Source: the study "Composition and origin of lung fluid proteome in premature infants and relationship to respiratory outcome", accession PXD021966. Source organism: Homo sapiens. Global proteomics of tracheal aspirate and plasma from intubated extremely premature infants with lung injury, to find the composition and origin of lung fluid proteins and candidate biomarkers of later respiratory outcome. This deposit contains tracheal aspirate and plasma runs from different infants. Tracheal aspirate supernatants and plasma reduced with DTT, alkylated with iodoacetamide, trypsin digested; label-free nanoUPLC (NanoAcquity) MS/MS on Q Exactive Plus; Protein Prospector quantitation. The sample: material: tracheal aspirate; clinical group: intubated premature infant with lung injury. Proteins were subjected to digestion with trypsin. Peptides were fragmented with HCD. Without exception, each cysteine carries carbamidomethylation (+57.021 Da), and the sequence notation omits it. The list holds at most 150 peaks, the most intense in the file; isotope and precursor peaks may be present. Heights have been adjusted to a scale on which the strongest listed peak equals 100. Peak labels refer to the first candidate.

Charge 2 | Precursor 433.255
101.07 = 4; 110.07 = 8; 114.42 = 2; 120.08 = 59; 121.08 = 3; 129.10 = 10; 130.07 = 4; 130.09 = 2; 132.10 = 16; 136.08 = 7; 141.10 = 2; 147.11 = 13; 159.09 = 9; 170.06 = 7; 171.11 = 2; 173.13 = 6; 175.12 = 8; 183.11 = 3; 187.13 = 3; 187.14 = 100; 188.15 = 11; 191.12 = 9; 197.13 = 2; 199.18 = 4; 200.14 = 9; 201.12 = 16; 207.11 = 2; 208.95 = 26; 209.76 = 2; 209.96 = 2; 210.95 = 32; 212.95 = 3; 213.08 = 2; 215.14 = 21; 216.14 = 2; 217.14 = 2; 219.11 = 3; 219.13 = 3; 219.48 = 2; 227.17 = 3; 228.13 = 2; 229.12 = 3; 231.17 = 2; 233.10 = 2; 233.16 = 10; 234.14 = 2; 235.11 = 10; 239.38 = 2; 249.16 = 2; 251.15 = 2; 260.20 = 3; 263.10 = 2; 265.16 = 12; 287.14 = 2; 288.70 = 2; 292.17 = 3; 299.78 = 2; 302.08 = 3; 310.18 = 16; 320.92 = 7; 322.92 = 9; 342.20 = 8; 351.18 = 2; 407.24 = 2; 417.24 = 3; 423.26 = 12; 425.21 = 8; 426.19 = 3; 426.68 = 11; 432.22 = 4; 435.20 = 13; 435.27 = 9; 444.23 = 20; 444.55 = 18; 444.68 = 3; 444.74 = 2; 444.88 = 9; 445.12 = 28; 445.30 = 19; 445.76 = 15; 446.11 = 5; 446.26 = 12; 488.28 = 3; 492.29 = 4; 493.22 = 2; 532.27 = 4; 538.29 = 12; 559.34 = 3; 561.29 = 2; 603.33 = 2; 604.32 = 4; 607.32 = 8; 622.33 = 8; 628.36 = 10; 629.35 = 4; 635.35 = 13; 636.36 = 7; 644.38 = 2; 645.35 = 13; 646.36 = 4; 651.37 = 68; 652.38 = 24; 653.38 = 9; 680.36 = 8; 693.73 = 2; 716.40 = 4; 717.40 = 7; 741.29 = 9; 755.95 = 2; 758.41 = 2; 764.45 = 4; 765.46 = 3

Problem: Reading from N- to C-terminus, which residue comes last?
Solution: Lysine (K).

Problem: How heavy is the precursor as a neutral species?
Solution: 864.495 Da, i.e. (m/z − 1.00728) × 2.

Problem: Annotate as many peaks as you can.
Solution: 147.11 -> y1; 310.18 -> y2; 423.26 -> y3; 538.29 -> y4; 651.37 -> y5; 764.45 -> y6; 215.14 -> b2; 129.10 -> y1-H2O; 130.09 -> y1-NH3; 292.17 -> y2-H2O; 197.13 -> b2-H2O; 187.14 -> a2; 342.20 -> int. LLD; 136.08 -> imm. Y; 188.15 -> a2 isotope; 216.14 -> b2 isotope; 652.38 -> y5 isotope; 653.38 -> y5 2nd isotope

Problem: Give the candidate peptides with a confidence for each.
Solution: TLLDIYK (prob. 99%)

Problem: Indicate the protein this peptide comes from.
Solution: Complement C5 (C5, P01031), residues 1580 to 1586.